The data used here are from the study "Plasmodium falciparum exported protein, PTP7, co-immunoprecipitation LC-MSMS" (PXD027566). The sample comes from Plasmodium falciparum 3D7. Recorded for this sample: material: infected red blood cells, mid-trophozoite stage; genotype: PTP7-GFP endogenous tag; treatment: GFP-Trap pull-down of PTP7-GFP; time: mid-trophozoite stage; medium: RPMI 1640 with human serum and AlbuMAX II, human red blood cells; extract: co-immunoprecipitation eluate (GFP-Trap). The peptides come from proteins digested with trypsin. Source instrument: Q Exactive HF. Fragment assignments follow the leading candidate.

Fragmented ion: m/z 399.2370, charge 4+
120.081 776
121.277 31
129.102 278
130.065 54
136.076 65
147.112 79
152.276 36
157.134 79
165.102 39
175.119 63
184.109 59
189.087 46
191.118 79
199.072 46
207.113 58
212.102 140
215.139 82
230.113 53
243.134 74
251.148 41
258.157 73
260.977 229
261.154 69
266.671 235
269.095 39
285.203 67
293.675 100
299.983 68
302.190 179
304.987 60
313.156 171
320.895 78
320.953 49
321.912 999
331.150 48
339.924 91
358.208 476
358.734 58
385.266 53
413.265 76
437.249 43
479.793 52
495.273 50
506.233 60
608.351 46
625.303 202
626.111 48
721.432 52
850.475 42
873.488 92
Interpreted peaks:
- 147.112: y1
- 261.154: y2
- 358.208: y3
- 495.273: y4
- 608.351: y5
- 721.432: y6
- 850.475: y7
- 285.203: b2
- 413.265: b3
- 873.488: b7
- 437.249: b7 2+
- 129.102: y1-H2O
- 385.266: a3
- 120.081: imm(F)
Best match: RKQFALEILHPNK
Confidence: very high, 99%
Competing matches: none in contention
Modified residues: none
Molecular formula: C73H120N22O18
Theoretical neutral mass: 1592.9151 Da
Mass error: +2.4 ppm
From protein: 40S ribosomal protein S24 (PF3D7_0519400, Q8I3R6)
Position in protein: 20-32
Precursor neutral mass: 1592.919 Da
Stretches of unproven order: R1-K2, F4-L6